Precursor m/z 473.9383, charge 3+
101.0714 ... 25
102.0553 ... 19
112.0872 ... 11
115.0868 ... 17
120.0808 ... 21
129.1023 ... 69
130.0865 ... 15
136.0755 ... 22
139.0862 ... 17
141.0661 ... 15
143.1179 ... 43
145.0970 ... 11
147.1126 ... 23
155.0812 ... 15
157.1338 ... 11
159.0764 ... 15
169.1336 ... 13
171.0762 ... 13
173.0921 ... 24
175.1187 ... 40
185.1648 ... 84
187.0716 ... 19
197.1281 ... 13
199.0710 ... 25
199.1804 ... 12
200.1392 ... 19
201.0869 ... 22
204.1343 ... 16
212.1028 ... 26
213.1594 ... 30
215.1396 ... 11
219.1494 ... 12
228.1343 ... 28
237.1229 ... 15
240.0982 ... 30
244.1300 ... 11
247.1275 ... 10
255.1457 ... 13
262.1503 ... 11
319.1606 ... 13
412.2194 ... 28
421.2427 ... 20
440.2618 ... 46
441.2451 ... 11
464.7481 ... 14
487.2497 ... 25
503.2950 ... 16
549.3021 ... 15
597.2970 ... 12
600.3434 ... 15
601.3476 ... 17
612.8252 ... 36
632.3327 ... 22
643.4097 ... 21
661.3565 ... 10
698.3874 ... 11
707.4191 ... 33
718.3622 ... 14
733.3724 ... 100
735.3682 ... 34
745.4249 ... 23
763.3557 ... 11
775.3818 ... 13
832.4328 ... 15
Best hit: KHLNEVVIPAN(+0.98)GK (confidence 65%)
Ion assignments:
101.0714 ... 25 (unassigned)
102.0553 ... 19 (immonium E)
112.0872 ... 11 (unassigned)
115.0868 ... 17 (unassigned)
120.0808 ... 21 (unassigned)
129.1023 ... 69 (y1-H2O)
130.0865 ... 15 (y1-NH3)
136.0755 ... 22 (unassigned)
139.0862 ... 17 (unassigned)
141.0661 ... 15 (unassigned)
143.1179 ... 43 (unassigned)
145.0970 ... 11 (unassigned)
147.1126 ... 23 (y1)
155.0812 ... 15 (unassigned)
157.1338 ... 11 (unassigned)
159.0764 ... 15 (unassigned)
169.1336 ... 13 (unassigned)
171.0762 ... 13 (unassigned)
173.0921 ... 24 (unassigned)
175.1187 ... 40 (unassigned)
185.1648 ... 84 (unassigned)
187.0716 ... 19 (unassigned)
197.1281 ... 13 (unassigned)
199.0710 ... 25 (unassigned)
199.1804 ... 12 (unassigned)
200.1392 ... 19 (unassigned)
201.0869 ... 22 (unassigned)
204.1343 ... 16 (y2)
212.1028 ... 26 (unassigned)
213.1594 ... 30 (unassigned)
215.1396 ... 11 (unassigned)
219.1494 ... 12 (unassigned)
228.1343 ... 28 (unassigned)
237.1229 ... 15 (unassigned)
240.0982 ... 30 (unassigned)
244.1300 ... 11 (y5++)
247.1275 ... 10 (unassigned)
255.1457 ... 13 (unassigned)
262.1503 ... 11 (unassigned)
319.1606 ... 13 (y3)
412.2194 ... 28 (unassigned)
421.2427 ... 20 (unassigned)
440.2618 ... 46 (unassigned)
441.2451 ... 11 (unassigned)
464.7481 ... 14 (unassigned)
487.2497 ... 25 (y5)
503.2950 ... 16 (unassigned)
549.3021 ... 15 (unassigned)
597.2970 ... 12 (unassigned)
600.3434 ... 15 (unassigned)
601.3476 ... 17 (unassigned)
612.8252 ... 36 (unassigned)
632.3327 ... 22 (unassigned)
643.4097 ... 21 (unassigned)
661.3565 ... 10 (unassigned)
698.3874 ... 11 (unassigned)
707.4191 ... 33 (unassigned)
718.3622 ... 14 (unassigned)
733.3724 ... 100 (unassigned)
735.3682 ... 34 (unassigned)
745.4249 ... 23 (unassigned)
763.3557 ... 11 (unassigned)
775.3818 ... 13 (unassigned)
832.4328 ... 15 (unassigned)

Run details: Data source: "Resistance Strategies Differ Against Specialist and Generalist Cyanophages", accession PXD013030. Recorded for this sample: organism: Synechococcus; treatment: cyanophage infection. The sample was digested using trypsin. Acquisition: HCD on Q Exactive.